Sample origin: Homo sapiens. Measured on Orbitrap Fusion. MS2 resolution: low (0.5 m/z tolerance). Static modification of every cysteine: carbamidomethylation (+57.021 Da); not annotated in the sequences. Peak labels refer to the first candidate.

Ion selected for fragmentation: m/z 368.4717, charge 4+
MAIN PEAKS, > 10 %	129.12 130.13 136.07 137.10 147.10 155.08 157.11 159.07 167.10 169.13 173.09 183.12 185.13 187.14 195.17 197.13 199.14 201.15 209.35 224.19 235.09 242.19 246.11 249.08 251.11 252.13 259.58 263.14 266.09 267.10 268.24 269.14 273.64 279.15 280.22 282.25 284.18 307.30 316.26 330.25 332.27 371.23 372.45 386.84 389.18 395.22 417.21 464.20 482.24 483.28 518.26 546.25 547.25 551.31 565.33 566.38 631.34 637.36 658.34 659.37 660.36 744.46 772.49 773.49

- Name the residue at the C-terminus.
  R, arginine.

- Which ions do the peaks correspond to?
  185.13 = y1 +R[+10.0083] | 284.18 = y2 +V | 371.23 = y3 +S | 280.22 = b2 +LR[+10.0083] | 417.21 = b3 +H | 209.35 = b3^2 | 546.25 = b4 +E | 273.64 = b4^2 | 659.37 = b5 +I | 330.25 = b5^2 | 772.49 = b6 +L | 386.84 = b6^2 | 551.31 = b9^2 +LSQ | 167.10 = y1-H2O | 263.14 = b2-NH3 | 389.18 = a3 | 518.26 = a4 | 547.25 = b4 M+1 | 660.36 = b5 M+1 | 773.49 = b6 M+1

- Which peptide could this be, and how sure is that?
  1) LR[+10.0083]HEILLSQSVR[+10.0083] (confident)

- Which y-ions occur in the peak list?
  y1, y2 and y3.

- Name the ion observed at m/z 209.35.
  At m/z 209.35 the ion is b3^2, which denotes the first 3 residues (LRH), charge 2+.

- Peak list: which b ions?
  b2, b3, b4, b5, b6 and b9.